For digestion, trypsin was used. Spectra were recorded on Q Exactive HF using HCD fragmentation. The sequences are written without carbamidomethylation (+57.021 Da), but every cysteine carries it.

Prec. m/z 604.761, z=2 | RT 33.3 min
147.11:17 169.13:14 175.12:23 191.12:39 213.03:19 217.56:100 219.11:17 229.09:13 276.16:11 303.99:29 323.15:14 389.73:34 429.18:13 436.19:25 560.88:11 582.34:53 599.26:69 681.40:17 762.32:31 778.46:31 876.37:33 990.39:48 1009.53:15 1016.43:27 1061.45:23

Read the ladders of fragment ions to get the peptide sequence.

Precursor m/z = 604.761, charge = 2+, neutral mass = 1207.507 Da.

We read the y series from the C-terminus, starting from water plus a proton (19.018):
y1 175.12: +156.10 = R
y2 276.16: +101.04 = T
y3 436.19: +160.03 = C(+57.02)
y4 599.26: +163.07 = Y
y5 762.32: +163.06 = Y
y6 876.37: +114.05 = N
y7 990.39: +114.02 = N
y8 1061.45: +71.06 = A
Beyond the last y ion, up to the whole peptide (MH+): 147.06 = F

The peptide comes out as FANNYYCTR, calculated mass 1207.508 Da.

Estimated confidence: very strong
Peaks accounted for:
* 599.26 = y4
* 990.39 = y7
* 191.12 = a2
* 876.37 = y6
* 762.32 = y5
* 436.19 = y3
* 175.12 = y1
* 1061.45 = y8
* 219.11 = b2
* 429.18 = b4-18
* 229.09 = internal-NN
* 276.16 = y2